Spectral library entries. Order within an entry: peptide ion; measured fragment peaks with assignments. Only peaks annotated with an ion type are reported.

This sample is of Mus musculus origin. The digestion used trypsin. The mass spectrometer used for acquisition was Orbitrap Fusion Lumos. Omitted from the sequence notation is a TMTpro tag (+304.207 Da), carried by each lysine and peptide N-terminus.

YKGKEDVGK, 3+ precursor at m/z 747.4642
305.214 / 76 "tag ion"
451.320 / 41 "y1"
468.277 / 42 "b1"
508.340 / 40 "y2"
607.410 / 100 "y3"
670.898 / 25 "y7^2"
722.435 / 18 "y4"
900.580 / 31 "b2"
1633.976 / 77 "b6"
Conf.: 99%

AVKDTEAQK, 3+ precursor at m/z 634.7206
305.213 / 50 "tag ion"
348.255 / 8 "a1"
376.250 / 45 "b1"
451.319 / 82 "y1"
454.314 / 13 "b3^2"
475.319 / 26 "b2"
562.350 / 23 "b5^2"
579.377 / 39 "y2"
650.414 / 52 "y3"
779.455 / 24 "y4"
880.503 / 91 "y5"
995.527 / 33 "y6"
1022.646 / 100 "b4"
1252.737 / 60 "b6"
1323.773 / 36 "b7"
1427.829 / 21 "y7"
1451.831 / 33 "b8"
1526.896 / 19 "y8"
Conf.: 99%

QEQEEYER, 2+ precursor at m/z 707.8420
112.087 / 8 "immonium R-NH3"
136.076 / 48 "immonium Y"
158.092 / 16 "y1-NH3"
175.119 / 100 "y1"
259.093 / 8 "int. EE"
287.134 / 9 "y2-NH3"
293.114 / 13 "int. EY"
304.162 / 15 "y2"
305.215 / 22 "tag ion"
387.153 / 6 "int. EQE"
405.278 / 10 "a1"
433.274 / 31 "b1"
450.198 / 13 "y3-NH3"
467.225 / 42 "y3"
562.317 / 26 "b2"
596.268 / 36 "y4"
690.369 / 34 "b3"
699.328 / 11 "p-NH3^2"
791.423 / 11 "a4"
819.418 / 28 "b4"
836.342 / 7 "y6-NH3"
853.369 / 29 "y6"
920.461 / 11 "a5"
948.459 / 49 "b5"
982.412 / 21 "y7"
1111.520 / 9 "b6"
Conf.: 99%